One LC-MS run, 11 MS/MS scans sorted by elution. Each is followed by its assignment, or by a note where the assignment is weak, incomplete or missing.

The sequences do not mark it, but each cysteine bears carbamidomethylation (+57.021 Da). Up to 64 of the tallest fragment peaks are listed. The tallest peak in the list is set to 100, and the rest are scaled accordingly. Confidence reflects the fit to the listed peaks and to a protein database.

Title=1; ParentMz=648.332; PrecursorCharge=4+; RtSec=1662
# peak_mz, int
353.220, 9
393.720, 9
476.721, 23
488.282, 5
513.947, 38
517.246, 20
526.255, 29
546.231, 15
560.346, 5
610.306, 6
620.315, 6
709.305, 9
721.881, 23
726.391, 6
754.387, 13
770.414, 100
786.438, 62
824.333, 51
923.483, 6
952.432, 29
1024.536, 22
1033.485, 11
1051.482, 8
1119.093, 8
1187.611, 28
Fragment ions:
- y(6), 560.346
- y(8) +PE, 786.438
- y(8)^2, 393.720
- y(9) +H, 923.483
- y(10) +T, 1024.536
- y(11) +Y, 1187.611
- y(14)^2 +GVV, 721.881
- y(15)^2 +P, 770.414
- y(15)^3, 513.947
- b(6), 709.305
- b(7) +D, 824.333
- b(8) +K, 952.432
- b(8)^2, 476.721
- b(9) +V, 1051.482
- b(9)^2, 526.255
- b(9)-H2O, 1033.485
- b(9)-H2O^2, 517.246
- VPGV internal, 353.220
Putative peptide: HGHVDYDKVPGVVYTHPEVASVGK
Probability: 90%
Calculated monoisotopic mass: 2589.2976 Da
Backbone bonds with an ion: 10 of 23
Residues the ladder does not order: H1-Y6, G11-V13, P17-E18, V19-K24

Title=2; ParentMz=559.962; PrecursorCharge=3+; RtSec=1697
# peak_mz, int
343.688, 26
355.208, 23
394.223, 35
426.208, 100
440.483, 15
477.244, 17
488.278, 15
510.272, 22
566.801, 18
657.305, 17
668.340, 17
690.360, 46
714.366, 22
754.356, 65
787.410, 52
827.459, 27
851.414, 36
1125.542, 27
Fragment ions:
- y(4), 510.272
- y(5) +M(ox), 657.305
- y(6) +P, 754.356
- y(7) +P, 851.414
- y(7)^2, 426.208
- b(7), 827.459
- y(6)-CH4SO, 690.360
- y(7)-CH4SO, 787.410
Putative peptide: IPEKPYVPPM(ox)TSFR
Probability: 90%
Calculated monoisotopic mass: 1676.8596 Da
Backbone bonds with an ion: 4 of 13
Residues the ladder does not order: I1-V7, T11-R14

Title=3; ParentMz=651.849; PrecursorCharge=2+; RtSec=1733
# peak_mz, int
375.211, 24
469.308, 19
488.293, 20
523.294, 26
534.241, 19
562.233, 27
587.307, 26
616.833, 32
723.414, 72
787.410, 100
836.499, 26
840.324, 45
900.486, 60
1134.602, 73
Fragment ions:
- y(5), 587.307
- y(7) +SI, 787.410
- y(8) +L, 900.486
- y(10) +SF, 1134.602
- y(7)-CH4SO, 723.414
- y(8)-CH4SO, 836.499
Putative peptide: APSFLSIHM(ox)GVK
Probability: 90%
Calculated monoisotopic mass: 1301.6802 Da
Backbone bonds with an ion: 4 of 11
Residues the ladder does not order: A1-P2, S3-F4, S6-I7, H8-K12

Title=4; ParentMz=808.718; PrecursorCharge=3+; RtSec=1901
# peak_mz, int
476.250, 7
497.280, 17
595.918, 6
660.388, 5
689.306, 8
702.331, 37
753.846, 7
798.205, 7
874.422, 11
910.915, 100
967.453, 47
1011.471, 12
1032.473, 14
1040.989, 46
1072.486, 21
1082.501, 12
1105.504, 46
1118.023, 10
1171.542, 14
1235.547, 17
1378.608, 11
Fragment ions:
- y(6), 702.331
- y(8) +AT, 874.422
- y(9) +H, 1011.471
- y(10) +A, 1082.501
- y(14)^2, 753.846
- y(16)^2 +WQ, 910.915
- y(17)^2 +L, 967.453
- y(18)^2 +F, 1040.989
- y(19)^2 +E, 1105.504
- y(18)-NH3^2, 1032.473
Putative peptide: TLEFLWQEGHTAHATPEEAEK
Probability: 90%
Calculated monoisotopic mass: 2423.1394 Da
Backbone bonds with an ion: 9 of 20
Residues the ladder does not order: T1-L2, W6-Q7, E8-T11, A14-T15, P16-K21

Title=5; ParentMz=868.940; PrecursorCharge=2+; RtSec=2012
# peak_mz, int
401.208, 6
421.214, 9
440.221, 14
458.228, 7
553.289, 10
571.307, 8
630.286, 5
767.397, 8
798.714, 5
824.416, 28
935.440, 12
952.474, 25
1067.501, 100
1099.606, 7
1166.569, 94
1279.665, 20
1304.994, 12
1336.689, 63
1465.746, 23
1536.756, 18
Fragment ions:
- y(6), 767.397
- y(7) +G, 824.416
- y(8) +Q, 952.474
- y(9) +D, 1067.501
- y(10) +V, 1166.569
- y(11) +L, 1279.665
- y(12) +G, 1336.689
- y(13) +E, 1465.746
- y(14) +A, 1536.756
- b(4), 401.208
- b(5) +G, 458.228
- b(6) +L, 571.307
- y(3)-NH3, 421.214
- y(8)-NH3, 935.440
- b(5)-H2O, 440.221
- b(6)-H2O, 553.289
Putative peptide: SLAEGLVDQGSEIQYK
Probability: 99%
Calculated monoisotopic mass: 1735.8628 Da
Backbone bonds with an ion: 9 of 15
Residues the ladder does not order: S1-L2, S11-K16

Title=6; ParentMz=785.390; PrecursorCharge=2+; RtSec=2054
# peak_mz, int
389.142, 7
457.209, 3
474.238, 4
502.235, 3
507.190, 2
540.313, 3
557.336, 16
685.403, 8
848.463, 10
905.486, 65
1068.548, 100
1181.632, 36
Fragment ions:
- y(5), 557.336
- y(6) +Q, 685.403
- y(7) +Y, 848.463
- y(8) +G, 905.486
- y(9) +Y, 1068.548
- y(10) +L, 1181.632
- b(5), 502.235
- y(5)-NH3, 540.313
- a(5), 474.238
Putative peptide: AGEMLYGYQPLATR
Probability: 90%
Calculated monoisotopic mass: 1568.7657 Da
Backbone bonds with an ion: 6 of 13
Residues the ladder does not order: A1-M4, P10-R14

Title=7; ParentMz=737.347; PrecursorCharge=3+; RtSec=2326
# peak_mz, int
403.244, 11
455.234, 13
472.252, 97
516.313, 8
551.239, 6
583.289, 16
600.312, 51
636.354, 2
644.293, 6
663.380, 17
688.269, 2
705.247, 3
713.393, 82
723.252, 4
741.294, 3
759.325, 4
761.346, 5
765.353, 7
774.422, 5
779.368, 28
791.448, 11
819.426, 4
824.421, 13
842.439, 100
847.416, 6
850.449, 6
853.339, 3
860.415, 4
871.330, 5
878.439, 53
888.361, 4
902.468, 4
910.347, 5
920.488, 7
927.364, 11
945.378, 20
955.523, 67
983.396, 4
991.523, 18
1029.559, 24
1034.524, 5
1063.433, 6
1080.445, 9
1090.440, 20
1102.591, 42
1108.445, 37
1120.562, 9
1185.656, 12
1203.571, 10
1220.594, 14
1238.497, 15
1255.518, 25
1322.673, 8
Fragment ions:
- y(4), 472.252
- y(5) +Q, 600.312
- y(6) +L, 713.393
- y(7) +E, 842.439
- y(8) +L, 955.523
- y(9) +F, 1102.591
- y(11) +GY, 1322.673
- b(6), 644.293
- b(7) +D, 759.325
- b(8) +E, 888.361
- b(9) +G, 945.378
- b(10) +Y, 1108.445
- b(11) +F, 1255.518
- y(5)-NH3, 583.289
- y(7)-H2O, 824.421
- b(8)-NH3, 871.330
- b(9)-H2O, 927.364
- b(10)-H2O, 1090.440
- b(11)-NH3, 1238.497
- a(10), 1080.445
Putative peptide: ASNLEEDEGYFLELQPAER
Probability: 99%
Calculated monoisotopic mass: 2209.0175 Da
Backbone bonds with an ion: 10 of 18
Residues the ladder does not order: A1-E6, P16-R19
Probable second peptide in the scan: LGEHNIDVLEGNEQFINAAK, charge 3, m/z 737.71; its peaks: y(5) 516.313, y(6) 663.380, b(7) 779.368, y(7) 791.448, b(8) 878.439, y(8) 920.488, b(9) 991.523, y(9) 1034.524, b(10) 1120.562, y(11) 1220.594

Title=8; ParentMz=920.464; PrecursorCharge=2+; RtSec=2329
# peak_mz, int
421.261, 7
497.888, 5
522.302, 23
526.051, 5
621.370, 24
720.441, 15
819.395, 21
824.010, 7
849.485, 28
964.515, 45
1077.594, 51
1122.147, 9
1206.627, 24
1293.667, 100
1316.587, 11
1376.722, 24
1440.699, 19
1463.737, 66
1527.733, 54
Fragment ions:
- y(3) +VFR, 421.261
- y(4) +T, 522.302
- y(5) +V, 621.370
- y(6) +V, 720.441
- y(7) +E, 849.485
- y(8) +D, 964.515
- y(9) +L, 1077.594
- y(10) +E, 1206.627
- y(11) +S, 1293.667
- y(12) +M(ox), 1440.699
- y(13) +S, 1527.733
- y(13)-CH4SO, 1463.737
- y(14)-H2O^2, 819.395
Putative peptide: LAQSM(ox)SELDEVVTVFR
Probability: 99%
Calculated monoisotopic mass: 1838.9084 Da
Backbone bonds with an ion: 11 of 15
Residues the ladder does not order: L1-Q3, V14-R16

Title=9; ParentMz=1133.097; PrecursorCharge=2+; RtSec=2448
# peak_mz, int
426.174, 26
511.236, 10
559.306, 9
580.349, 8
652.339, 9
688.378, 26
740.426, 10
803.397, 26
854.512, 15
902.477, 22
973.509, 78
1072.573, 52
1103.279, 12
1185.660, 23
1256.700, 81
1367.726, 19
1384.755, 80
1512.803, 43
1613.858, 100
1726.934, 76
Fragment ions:
- y(7), 688.378
- y(8) +D, 803.397
- y(9) +V, 902.477
- y(10) +A, 973.509
- y(11) +V, 1072.573
- y(12) +L, 1185.660
- y(13) +A, 1256.700
- y(14) +Q, 1384.755
- y(15) +Q, 1512.803
- y(16) +T, 1613.858
- y(17) +L, 1726.934
- b(3) +FDY, 426.174
- b(5) +IL, 652.339
- y(14)-NH3, 1367.726
Putative peptide: FDYILTQQALVAVDSGAAINR
Probability: 99%
Calculated monoisotopic mass: 2264.1801 Da
Backbone bonds with an ion: 12 of 20
From protein: Ketol-acid reductoisomerase, chloroplastic (At3g58610, Q05758)
Residues the ladder does not order: F1-Y3, S15-R21

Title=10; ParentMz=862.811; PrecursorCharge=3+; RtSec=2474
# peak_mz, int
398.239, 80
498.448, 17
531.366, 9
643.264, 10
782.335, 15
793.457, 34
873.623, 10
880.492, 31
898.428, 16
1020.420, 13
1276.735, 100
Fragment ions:
- y(4), 398.239
- y(8), 793.457
- y(9) +S, 880.492
- y(13), 1276.735
- b(9), 898.428
- b(8)-NH3, 782.335
Putative peptide: GVDADQNVVLISVPSVLSPNLAPPGK
Probability: 60%

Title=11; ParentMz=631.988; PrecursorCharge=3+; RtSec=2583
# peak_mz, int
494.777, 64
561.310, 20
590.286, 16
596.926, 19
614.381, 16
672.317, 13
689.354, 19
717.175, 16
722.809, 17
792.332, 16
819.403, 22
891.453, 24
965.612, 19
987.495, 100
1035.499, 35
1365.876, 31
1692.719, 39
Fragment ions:
- y(4), 561.310
- y(6) +EE, 819.403
- y(8) +PA, 987.495
- b(5), 590.286
- b(6) +V, 689.354
Putative peptide: SM(ox)LELVFAPAEEWISR
Probability: 90%
Calculated monoisotopic mass: 1892.9342 Da
Backbone bonds with an ion: 5 of 15
Residues the ladder does not order: S1-L5, F7-A8, P9-A10, W13-R16

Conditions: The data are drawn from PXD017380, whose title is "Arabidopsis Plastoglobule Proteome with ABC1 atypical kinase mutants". The sample was sourced from Arabidopsis thaliana. Thylakoids pelleted from leaf homogenate; plastoglobules released by sonication and floated on sucrose, lyophilized; SDS-PAGE, lanes cut into 7 or 9 slices, in-gel trypsin digestion; label-free nano-LC-MS/MS on Q Exactive. Digested with trypsin. The data come from Q Exactive.